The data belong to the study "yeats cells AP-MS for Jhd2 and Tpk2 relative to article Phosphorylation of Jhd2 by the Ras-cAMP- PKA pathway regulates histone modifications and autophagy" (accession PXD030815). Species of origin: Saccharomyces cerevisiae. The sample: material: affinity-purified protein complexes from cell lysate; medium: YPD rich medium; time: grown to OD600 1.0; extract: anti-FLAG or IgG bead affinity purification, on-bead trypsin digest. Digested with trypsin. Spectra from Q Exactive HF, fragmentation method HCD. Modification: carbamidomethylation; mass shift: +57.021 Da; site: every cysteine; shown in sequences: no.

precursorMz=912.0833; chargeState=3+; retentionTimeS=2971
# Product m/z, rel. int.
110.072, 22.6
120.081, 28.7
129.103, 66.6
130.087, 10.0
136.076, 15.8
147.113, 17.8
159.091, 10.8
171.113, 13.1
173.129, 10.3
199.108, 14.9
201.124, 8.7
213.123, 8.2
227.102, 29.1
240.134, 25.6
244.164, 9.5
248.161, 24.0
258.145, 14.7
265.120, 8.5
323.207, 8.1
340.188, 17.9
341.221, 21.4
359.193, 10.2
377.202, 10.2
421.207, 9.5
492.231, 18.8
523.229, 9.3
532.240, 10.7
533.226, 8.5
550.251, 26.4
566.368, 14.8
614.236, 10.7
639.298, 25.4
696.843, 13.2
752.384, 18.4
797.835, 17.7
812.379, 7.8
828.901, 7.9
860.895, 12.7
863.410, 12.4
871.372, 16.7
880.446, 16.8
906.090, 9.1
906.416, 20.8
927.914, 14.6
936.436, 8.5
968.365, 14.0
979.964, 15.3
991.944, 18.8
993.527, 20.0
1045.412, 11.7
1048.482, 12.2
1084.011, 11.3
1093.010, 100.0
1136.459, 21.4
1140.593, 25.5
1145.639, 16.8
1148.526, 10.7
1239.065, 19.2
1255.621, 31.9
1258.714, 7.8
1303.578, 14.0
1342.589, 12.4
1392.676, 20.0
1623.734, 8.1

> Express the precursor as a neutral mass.
Neutral mass = 3 × (m/z − 1.00728) = 2733.228 Da.

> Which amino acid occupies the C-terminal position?
K (lysine).

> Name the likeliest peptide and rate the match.
KEYEPESTGSSFHDFLQLFDETK
Posterior probability: 0.90

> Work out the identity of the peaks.
147.113 is y1 +K, 248.161 is y2 +T, 377.202 is y3 +E, 492.231 is y4 +D, 639.298 is y5 +F, 752.384 is y6 +L, 880.446 is y7 +Q, 993.527 is y8 +L, 1140.593 is y9 +F, 1255.621 is y10 +D, 1392.676 is y11 +H, 696.843 is y11++, 936.436 is y16++, 979.964 is y17++ +S, 1093.010 is y19++ +PE, 1239.065 is y21++ +YE, 1303.578 is y22++ +E, 258.145 is b2 +KE, 421.207 is b3 +Y, 550.251 is b4 +E, 1342.589 is b12, 797.835 is b14++ +HD, 871.372 is b15++ +F, 927.914 is b16++ +L, 991.944 is b17++ +Q, 1048.482 is b18++ +L, 129.103 is y1-H2O, 130.087 is y1-NH3, 359.193 is y3-H2O, 863.410 is y7-NH3, 1084.011 is y19-H2O++, 1148.526 is y20-H2O++, 240.134 is b2-H2O, 532.240 is b4-H2O, 533.226 is b4-NH3, 906.090 is prec-H2O+++, 906.416 is prec-NH3+++, 199.108 is int(EP-CO), 227.102 is int(EP), 110.072 is imm. H, 120.081 is imm. F, 136.076 is imm. Y

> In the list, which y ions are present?
y1, y2, y3, y4, y5, y6, y7, y8, y9, y10, y11, y16, y17, y19, y21 and y22.

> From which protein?
Actin-binding protein (ABP1, P15891), residues 41 to 63.